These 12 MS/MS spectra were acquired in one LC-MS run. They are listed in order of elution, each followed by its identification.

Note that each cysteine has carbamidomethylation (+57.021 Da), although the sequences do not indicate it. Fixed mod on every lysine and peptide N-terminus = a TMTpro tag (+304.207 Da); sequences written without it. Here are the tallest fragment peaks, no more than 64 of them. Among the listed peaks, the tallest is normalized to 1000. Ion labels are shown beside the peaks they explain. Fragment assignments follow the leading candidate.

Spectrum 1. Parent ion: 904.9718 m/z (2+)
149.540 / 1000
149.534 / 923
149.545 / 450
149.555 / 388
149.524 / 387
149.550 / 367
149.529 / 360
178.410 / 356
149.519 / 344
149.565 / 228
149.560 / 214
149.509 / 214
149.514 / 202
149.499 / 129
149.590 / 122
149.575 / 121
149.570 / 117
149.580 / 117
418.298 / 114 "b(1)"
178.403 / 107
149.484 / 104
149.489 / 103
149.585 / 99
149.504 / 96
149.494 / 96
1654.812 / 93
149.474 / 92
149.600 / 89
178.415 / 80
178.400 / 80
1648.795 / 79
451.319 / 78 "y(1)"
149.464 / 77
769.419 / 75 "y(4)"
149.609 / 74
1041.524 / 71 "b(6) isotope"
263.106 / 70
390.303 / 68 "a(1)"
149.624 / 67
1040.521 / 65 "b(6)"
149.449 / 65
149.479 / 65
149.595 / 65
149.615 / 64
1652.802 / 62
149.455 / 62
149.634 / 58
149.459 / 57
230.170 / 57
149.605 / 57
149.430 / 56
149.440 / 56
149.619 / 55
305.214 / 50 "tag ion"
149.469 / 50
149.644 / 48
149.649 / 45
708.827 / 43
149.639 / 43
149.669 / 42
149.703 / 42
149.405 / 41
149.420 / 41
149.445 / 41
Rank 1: ITENYDCGTK [90%]
Chemical formula: C65[13C]14H127N15[15N]4O26S | Error: +1.1 ppm | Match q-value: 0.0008 | Organism: Homo sapiens | Residues whose order the peaks leave open: T2-D6, C7-T9

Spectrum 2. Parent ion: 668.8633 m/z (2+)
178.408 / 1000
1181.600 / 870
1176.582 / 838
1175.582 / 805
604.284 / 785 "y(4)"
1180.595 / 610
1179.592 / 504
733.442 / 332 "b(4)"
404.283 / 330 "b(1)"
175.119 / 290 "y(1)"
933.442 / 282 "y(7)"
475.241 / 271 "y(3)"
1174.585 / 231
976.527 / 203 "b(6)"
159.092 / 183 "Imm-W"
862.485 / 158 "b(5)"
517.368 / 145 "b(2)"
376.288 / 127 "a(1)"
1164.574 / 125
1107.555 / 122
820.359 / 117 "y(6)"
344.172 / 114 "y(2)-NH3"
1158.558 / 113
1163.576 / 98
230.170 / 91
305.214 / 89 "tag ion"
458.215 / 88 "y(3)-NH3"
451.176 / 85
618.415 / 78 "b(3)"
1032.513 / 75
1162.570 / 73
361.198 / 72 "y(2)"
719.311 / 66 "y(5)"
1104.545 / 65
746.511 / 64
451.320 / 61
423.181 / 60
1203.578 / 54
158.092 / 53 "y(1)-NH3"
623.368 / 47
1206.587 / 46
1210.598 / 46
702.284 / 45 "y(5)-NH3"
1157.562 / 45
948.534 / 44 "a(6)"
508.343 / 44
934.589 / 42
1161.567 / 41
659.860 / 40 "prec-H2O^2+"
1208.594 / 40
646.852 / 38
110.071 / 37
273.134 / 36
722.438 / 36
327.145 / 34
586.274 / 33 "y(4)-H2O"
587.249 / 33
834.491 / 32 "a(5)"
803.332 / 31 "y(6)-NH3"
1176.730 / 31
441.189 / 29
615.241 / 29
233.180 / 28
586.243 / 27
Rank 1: VITDENWR [99%]
Chemical formula: C53[13C]7H94N14[15N]2O18 | Error: +1.0 ppm | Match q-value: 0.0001 | Organism: Homo sapiens | Residues whose order the peaks leave open: none

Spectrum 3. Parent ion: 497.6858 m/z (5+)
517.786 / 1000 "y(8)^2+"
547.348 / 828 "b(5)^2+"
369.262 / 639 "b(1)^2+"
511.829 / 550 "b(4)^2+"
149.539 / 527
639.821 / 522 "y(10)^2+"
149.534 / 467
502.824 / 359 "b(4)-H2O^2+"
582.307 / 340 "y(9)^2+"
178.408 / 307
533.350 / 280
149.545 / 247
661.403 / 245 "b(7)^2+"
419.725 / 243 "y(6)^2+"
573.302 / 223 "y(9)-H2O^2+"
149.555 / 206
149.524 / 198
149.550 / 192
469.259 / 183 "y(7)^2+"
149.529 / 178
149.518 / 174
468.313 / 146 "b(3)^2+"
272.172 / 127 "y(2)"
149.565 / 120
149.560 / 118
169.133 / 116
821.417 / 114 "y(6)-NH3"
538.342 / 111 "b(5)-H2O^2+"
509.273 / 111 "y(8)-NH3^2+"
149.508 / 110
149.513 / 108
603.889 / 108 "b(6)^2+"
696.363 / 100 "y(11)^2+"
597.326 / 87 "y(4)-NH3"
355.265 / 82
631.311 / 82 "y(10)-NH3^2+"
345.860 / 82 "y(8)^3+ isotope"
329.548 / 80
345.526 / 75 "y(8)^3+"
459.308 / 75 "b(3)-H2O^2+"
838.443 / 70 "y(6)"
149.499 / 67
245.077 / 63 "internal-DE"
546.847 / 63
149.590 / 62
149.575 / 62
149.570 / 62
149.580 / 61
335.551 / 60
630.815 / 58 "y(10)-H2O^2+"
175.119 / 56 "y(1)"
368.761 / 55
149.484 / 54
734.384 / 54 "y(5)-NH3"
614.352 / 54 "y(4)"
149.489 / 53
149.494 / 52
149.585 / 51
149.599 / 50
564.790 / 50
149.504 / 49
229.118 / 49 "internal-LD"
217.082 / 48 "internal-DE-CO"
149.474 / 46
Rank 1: KPTSALDEPVSHWRPR [99%]
Chemical formula: C99[13C]14H180N28[15N]4O30 | Error: +1.3 ppm | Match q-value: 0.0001 | Organism: Homo sapiens | Residues whose order the peaks leave open: P2-T3, S11-H12, W13-R14

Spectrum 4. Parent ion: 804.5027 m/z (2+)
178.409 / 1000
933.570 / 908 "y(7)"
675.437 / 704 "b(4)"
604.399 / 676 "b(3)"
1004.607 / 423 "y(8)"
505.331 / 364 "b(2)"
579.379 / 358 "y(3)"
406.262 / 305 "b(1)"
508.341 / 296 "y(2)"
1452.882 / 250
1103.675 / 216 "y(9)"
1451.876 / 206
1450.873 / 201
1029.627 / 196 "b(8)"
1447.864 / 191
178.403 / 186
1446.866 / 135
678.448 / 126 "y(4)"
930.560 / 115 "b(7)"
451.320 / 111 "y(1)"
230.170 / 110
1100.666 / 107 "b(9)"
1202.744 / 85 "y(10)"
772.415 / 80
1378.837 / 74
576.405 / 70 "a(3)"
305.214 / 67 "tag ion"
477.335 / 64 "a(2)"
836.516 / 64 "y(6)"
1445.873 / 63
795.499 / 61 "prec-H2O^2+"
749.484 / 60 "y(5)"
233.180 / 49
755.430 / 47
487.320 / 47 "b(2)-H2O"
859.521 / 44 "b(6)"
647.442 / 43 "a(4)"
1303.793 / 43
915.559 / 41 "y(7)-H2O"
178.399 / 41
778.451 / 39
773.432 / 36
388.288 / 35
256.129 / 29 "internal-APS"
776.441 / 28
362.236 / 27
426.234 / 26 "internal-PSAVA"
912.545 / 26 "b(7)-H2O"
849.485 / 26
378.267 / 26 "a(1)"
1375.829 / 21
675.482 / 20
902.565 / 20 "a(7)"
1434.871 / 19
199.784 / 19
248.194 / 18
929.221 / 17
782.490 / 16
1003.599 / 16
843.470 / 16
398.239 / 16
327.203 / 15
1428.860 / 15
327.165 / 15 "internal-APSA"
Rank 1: TVVAPSAVAGK [99%]
Chemical formula: C60[13C]14H128N14[15N]4O20 | Error: +0.3 ppm | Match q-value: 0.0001 | Organism: Homo sapiens | Residues whose order the peaks leave open: none

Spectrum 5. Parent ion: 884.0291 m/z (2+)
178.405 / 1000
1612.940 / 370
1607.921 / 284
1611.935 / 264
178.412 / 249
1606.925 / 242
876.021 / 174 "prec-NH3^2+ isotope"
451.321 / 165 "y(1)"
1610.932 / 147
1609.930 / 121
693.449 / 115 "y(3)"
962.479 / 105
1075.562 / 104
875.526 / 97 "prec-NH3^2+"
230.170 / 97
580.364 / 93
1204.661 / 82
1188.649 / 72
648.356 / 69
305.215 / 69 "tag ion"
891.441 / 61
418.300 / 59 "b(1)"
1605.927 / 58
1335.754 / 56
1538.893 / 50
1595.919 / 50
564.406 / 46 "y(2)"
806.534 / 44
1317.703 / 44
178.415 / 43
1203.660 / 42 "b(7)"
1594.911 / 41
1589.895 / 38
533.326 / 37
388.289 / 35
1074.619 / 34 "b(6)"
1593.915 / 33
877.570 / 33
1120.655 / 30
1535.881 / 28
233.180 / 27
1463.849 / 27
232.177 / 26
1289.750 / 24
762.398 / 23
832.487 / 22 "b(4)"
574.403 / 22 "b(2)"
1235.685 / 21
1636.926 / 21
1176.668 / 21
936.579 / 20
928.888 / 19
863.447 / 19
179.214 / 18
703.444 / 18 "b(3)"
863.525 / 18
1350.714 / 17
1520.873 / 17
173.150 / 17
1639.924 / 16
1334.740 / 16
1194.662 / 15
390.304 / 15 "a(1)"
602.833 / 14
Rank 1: LREEIEELK [90%]
Chemical formula: C66[13C]14H137N15[15N]4O24 | Error: +0.1 ppm | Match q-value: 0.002 | Organism: Homo sapiens | Residues whose order the peaks leave open: I5-E6

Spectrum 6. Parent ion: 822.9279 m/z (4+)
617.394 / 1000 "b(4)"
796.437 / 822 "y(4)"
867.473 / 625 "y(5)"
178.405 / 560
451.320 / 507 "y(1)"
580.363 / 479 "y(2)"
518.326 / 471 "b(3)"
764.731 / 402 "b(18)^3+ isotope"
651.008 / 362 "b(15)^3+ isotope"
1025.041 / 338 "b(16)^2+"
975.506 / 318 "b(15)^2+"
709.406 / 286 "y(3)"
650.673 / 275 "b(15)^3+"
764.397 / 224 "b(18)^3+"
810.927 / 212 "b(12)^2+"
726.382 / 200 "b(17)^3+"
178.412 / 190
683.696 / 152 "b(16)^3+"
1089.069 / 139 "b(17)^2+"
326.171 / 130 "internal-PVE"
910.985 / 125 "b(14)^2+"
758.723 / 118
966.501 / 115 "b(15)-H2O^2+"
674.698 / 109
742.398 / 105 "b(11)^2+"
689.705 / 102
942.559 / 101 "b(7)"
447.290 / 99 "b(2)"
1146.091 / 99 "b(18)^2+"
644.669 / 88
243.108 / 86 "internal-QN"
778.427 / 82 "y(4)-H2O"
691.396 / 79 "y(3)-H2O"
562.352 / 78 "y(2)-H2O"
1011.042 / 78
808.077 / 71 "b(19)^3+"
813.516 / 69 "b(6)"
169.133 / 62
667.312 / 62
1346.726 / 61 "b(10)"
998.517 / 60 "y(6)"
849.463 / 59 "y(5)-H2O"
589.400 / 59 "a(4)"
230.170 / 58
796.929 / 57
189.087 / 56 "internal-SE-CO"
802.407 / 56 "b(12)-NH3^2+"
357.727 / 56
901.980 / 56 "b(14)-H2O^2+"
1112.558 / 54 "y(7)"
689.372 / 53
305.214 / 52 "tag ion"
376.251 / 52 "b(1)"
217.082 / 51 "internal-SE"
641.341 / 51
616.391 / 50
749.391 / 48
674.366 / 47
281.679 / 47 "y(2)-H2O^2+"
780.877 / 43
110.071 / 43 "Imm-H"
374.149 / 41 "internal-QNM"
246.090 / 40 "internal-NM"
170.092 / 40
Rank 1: AAAVPVEFQEHHLSEVQNMASEEK [99%]
Chemical formula: C131[13C]14H228N34[15N]4O46S | Error: +2.5 ppm | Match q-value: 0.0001 | Organism: Homo sapiens | Residues whose order the peaks leave open: P5-V6, F8-E10, L13-S14

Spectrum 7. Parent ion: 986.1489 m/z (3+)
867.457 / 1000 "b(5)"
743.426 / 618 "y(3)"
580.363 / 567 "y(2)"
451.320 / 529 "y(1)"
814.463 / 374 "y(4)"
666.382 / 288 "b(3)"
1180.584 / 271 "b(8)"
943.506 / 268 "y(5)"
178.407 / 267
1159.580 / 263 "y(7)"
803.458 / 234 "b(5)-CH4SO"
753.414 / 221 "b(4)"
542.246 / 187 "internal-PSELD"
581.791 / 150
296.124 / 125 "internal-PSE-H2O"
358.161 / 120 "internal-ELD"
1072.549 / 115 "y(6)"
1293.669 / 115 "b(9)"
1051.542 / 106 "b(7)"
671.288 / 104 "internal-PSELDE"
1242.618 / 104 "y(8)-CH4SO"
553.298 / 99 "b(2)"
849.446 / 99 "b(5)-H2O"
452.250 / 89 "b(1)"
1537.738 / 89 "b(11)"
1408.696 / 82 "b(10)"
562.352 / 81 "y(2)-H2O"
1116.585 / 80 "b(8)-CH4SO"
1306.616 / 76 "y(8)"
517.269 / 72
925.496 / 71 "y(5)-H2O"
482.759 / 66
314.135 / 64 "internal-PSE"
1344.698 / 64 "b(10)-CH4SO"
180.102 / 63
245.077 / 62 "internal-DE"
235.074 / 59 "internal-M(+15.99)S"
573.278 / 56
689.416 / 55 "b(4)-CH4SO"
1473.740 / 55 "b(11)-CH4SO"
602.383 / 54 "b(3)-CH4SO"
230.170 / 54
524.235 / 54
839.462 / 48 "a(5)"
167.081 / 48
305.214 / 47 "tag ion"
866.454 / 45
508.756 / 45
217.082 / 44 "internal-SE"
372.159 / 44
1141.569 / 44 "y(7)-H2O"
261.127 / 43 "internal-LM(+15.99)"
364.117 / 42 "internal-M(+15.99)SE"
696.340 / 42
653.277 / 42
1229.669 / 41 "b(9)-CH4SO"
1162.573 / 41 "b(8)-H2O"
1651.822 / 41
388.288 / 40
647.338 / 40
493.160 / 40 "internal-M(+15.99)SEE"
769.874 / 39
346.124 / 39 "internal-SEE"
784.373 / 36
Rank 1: M(+15.99)TLSNPSELDELM(+15.99)SEEAYEK [99%]
Chemical formula: C113[13C]14H204N24[15N]4O47S2 | Error: +0.8 ppm | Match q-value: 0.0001 | Organism: Homo sapiens | Residues whose order the peaks leave open: P6-S7

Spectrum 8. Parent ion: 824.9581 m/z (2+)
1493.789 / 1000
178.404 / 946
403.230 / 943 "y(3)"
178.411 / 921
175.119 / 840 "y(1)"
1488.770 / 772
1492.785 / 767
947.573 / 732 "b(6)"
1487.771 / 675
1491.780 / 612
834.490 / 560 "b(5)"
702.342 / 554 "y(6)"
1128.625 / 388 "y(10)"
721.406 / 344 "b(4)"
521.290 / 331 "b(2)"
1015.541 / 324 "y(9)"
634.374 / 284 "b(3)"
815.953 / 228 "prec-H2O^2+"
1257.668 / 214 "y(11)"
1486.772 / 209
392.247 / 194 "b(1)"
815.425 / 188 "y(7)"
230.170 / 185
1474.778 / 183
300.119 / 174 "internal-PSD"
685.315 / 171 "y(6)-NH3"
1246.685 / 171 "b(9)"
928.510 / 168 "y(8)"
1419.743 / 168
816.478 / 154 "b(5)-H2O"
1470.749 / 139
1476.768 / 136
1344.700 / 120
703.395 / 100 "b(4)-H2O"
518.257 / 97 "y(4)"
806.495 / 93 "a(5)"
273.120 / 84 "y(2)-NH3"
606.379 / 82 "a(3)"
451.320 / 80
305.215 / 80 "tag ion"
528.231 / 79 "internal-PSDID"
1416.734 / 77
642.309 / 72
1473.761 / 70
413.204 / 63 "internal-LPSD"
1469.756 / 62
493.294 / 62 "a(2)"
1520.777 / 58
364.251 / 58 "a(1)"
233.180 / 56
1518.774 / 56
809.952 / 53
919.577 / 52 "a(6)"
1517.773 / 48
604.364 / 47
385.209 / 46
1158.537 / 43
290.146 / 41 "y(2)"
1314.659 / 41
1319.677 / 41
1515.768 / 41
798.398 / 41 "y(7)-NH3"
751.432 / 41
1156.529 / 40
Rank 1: SEISLLPSDIDR [99%]
Chemical formula: C65[13C]7H122N16[15N]2O25 | Error: +0.8 ppm | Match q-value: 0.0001 | Organism: Homo sapiens | Residues whose order the peaks leave open: P7-S8

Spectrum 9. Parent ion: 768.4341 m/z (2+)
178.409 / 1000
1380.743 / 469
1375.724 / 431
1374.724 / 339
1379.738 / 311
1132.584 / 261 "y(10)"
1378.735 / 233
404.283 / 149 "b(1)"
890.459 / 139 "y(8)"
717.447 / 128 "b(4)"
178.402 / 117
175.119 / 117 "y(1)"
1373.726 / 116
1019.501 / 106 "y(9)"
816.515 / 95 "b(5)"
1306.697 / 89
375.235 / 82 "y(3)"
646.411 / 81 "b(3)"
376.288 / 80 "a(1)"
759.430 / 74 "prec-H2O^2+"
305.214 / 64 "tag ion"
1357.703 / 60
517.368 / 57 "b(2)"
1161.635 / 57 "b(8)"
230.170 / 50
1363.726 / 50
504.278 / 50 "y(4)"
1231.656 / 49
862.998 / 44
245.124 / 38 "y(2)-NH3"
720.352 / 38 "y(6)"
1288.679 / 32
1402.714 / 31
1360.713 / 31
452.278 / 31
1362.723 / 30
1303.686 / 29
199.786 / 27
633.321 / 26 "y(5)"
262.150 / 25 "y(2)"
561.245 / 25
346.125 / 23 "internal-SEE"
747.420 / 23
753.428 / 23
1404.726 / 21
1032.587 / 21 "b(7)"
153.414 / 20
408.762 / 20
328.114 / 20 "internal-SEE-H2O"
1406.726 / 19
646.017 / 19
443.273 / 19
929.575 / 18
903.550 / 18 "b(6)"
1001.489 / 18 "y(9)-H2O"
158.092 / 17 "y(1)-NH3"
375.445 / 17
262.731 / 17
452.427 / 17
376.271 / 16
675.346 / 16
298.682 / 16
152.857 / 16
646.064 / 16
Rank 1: VIEAVSEELSR [99%]
Chemical formula: C60[13C]7H115N15[15N]2O23 | Error: +0.6 ppm | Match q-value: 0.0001 | Organism: Homo sapiens | Residues whose order the peaks leave open: none

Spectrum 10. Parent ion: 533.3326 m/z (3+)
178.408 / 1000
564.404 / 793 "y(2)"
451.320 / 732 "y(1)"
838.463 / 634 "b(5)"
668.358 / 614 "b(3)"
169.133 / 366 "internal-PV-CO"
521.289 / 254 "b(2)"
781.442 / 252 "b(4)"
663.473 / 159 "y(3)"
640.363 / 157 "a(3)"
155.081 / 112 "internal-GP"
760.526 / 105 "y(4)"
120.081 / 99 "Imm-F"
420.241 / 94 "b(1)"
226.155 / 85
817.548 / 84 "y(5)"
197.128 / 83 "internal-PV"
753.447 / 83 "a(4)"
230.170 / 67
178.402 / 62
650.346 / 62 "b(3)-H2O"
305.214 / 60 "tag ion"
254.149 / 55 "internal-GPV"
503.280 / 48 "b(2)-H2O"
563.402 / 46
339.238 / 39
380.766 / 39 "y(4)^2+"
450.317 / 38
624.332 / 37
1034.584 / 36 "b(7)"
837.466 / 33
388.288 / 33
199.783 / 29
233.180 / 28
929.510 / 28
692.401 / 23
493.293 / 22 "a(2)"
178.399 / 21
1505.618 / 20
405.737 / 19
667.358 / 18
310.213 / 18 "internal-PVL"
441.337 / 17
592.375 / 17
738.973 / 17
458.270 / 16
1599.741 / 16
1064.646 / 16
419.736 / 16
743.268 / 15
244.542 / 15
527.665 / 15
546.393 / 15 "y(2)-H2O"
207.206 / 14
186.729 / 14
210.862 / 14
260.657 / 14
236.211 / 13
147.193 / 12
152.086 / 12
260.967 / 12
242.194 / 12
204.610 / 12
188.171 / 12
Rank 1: DTFLGPVLK [99%]
Chemical formula: C63[13C]14H126N12[15N]4O19 | Error: +1.5 ppm | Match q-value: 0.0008 | Organism: Homo sapiens | Residues whose order the peaks leave open: none

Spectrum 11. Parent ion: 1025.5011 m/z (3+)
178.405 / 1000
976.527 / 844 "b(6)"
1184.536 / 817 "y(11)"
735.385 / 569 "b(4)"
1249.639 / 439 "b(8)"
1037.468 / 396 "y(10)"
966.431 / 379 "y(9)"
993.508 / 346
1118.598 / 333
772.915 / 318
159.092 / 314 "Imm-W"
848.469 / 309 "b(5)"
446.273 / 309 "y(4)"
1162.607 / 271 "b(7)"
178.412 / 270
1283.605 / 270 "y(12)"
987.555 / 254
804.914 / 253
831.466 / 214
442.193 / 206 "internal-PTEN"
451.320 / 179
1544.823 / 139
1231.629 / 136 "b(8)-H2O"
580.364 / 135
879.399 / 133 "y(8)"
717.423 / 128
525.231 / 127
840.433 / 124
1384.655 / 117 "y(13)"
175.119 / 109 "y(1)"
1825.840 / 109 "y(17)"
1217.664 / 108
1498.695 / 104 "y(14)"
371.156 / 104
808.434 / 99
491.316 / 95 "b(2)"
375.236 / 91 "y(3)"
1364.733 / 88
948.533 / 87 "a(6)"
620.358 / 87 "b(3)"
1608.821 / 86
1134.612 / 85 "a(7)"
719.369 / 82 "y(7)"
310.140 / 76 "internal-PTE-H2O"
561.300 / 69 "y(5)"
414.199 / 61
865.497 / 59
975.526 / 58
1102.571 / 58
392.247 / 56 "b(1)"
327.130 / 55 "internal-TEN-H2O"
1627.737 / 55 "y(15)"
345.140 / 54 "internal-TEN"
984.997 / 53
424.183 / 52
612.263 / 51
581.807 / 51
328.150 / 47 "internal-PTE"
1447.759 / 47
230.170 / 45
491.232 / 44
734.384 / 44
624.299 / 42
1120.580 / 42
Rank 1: SVEDLQWSPTENTVFASCSADASIR [90%]
Chemical formula: C125[13C]7H205N33[15N]2O47S | Error: +6.2 ppm | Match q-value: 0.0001 | Organism: Homo sapiens | Residues whose order the peaks leave open: P9-T10, S19-A20, S23-I24

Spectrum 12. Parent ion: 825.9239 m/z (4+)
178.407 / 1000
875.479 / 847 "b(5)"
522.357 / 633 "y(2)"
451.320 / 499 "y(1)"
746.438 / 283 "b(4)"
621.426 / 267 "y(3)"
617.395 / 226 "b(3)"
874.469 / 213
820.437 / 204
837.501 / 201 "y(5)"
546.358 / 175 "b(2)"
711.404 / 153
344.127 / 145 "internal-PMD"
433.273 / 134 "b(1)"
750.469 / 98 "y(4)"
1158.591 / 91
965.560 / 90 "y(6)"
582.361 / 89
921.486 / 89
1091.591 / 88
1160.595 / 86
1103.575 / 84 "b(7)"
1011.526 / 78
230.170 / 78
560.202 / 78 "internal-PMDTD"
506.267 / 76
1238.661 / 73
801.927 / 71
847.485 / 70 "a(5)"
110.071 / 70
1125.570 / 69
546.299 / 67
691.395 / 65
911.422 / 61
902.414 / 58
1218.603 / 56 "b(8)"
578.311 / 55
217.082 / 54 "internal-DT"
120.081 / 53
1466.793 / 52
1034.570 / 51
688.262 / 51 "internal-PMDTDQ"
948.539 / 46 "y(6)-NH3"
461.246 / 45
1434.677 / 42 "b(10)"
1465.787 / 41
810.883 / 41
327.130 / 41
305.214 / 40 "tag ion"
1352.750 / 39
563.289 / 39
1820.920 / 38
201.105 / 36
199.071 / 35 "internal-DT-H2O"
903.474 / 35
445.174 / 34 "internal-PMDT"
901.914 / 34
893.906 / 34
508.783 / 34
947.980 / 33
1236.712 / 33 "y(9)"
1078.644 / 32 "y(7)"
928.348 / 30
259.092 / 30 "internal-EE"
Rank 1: QLAEEPMDTDQGNSMLSAIQSEVAK [99%]
Chemical formula: C126[13C]14H232N32[15N]4O50S2 | Error: +4.7 ppm | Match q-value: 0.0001 | Organism: Homo sapiens | Residues whose order the peaks leave open: P6-M7, T9-D10, Q11-L16, S17-A18

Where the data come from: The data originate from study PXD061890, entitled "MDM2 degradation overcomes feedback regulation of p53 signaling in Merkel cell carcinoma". Sample: Homo sapiens. The study tests whether degrading MDM2 (KTX-049, KT-253) activates p53 more potently than inhibiting it (DS-3032) in Merkel cell carcinoma. In this dataset, virus-positive MCC cell lines MKL-1 and WaGa were treated in triplicate with DMSO, KTX-049 or DS-3032 for 1 or 24 h. Their proteomes were profiled by TMT multiplexing, with each run being one fraction of a cell-line plex. Cleaved with trypsin. The peptide ions were fragmented by HCD; the mass spectrometer was Orbitrap Fusion Lumos.